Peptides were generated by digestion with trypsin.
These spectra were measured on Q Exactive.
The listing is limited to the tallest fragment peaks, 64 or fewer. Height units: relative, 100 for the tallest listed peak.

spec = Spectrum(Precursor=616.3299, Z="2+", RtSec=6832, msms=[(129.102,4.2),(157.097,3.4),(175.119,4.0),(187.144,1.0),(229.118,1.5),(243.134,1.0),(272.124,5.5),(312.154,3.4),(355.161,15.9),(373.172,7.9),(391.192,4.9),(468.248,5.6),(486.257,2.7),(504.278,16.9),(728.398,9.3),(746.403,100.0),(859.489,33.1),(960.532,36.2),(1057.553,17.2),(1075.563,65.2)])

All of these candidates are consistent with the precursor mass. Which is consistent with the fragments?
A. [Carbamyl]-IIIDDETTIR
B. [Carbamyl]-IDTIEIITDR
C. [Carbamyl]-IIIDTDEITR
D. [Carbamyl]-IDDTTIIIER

B - [Carbamyl]-IDTIEIITDR.

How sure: 0.85
Fragment assignments: 175.119 y1 | 391.192 y3 | 504.278 y4 | 746.403 y6 | 859.489 y7 | 960.532 y8 | 1075.563 y9 | 157.097 b1 | 272.124 b2 | 373.172 b3 | 486.257 b4 | 728.398 y6-H2O | 355.161 b3-H2O | 468.248 b4-H2O | 129.102 a1 | 243.134 internal-IE